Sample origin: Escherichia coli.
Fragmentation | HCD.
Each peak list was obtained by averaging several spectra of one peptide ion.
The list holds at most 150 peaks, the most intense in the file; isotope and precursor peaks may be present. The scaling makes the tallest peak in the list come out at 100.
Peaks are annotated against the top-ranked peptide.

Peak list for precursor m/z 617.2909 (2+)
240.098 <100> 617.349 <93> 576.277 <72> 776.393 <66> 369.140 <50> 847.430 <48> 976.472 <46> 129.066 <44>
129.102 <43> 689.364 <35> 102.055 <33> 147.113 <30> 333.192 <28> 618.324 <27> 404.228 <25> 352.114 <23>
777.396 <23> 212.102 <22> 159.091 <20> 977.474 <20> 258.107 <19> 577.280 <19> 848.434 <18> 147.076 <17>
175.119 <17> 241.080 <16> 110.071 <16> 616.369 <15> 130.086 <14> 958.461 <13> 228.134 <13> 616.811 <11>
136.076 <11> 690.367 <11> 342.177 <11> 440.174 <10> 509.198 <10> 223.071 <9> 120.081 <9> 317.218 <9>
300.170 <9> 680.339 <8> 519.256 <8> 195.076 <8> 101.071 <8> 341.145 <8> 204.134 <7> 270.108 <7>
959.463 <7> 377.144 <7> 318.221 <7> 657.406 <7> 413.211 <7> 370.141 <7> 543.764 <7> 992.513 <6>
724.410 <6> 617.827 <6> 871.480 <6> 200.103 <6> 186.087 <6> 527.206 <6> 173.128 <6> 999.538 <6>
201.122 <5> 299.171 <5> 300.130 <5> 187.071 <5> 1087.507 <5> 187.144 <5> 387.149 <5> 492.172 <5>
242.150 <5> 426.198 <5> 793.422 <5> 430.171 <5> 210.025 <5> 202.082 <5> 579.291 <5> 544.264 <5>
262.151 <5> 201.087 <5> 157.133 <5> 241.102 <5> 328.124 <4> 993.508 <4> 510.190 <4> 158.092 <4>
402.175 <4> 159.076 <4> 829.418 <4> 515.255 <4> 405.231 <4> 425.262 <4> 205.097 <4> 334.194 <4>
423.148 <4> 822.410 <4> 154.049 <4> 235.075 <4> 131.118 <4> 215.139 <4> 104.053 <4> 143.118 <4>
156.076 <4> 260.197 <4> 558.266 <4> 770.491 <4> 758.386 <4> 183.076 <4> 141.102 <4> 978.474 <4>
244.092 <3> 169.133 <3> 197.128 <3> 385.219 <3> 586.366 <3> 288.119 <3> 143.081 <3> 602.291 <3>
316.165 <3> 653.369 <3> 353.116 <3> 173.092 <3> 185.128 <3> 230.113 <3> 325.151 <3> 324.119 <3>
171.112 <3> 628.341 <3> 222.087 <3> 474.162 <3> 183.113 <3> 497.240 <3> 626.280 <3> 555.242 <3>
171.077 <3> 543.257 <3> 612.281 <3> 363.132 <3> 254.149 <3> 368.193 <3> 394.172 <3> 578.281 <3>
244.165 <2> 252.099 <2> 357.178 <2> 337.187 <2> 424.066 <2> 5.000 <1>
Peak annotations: 147.113 = y1, 333.192 = y2, 404.228 = y3, 519.256 = y4, 576.277 = y5, 689.364 = y6, 776.393 = y7, 847.430 = y8, 976.472 = y9, 258.107 = b2, 387.149 = b3, 129.102 = y1-H2O, 130.086 = y1-NH3, 316.165 = y2-NH3, 558.266 = y5-H2O, 758.386 = y7-H2O, 829.418 = y8-H2O, 958.461 = y9-H2O, 543.764 = y10-H2O++, 240.098 = b2-H2O, 241.080 = b2-NH3, 369.140 = b3-H2O, 440.174 = b4-H2O, 527.206 = b5-H2O, 102.055 = a1, 230.113 = a2, 143.118 = int(IG-CO), 159.076 = int(AS), 171.112 = int(IG), 173.092 = int(EA-CO), 173.128 = int(SI-CO), 183.076 = int(EA-H2O), 183.113 = int(SI-H2O), 187.071 = int(DA), 201.087 = int(EA), 201.122 = int(SI), 244.092 = int(GDA), 270.108 = int(EAS-H2O), 288.119 = int(EAS), 357.178 = int(IGDA), 430.171 = int(GDAW), 101.071 = Imm-Q, 159.091 = Imm-W, 241.102 = b2-H2O M+1, 334.194 = y2 M+1, 370.141 = b3-H2O M+1, 405.231 = y3 M+1, 544.264 = y10-H2O++ M+1, 577.280 = y5 M+1, 578.281 = y5 M+2, 690.367 = y6 M+1, 777.396 = y7 M+1, 848.434 = y8 M+1, 959.463 = y9-H2O M+1, 977.474 = y9 M+1, 978.474 = y9 M+2
Best match: EQEASIGDAWK
Reliability: 0.99
Competing matches: n/a
Mods: none
Elemental formula: C53H80N14O20
Calculated mass: 1232.5673 Da
Backbone bonds with an ion: 9 of 10
Order not fixed by the main ion series: E1-Q2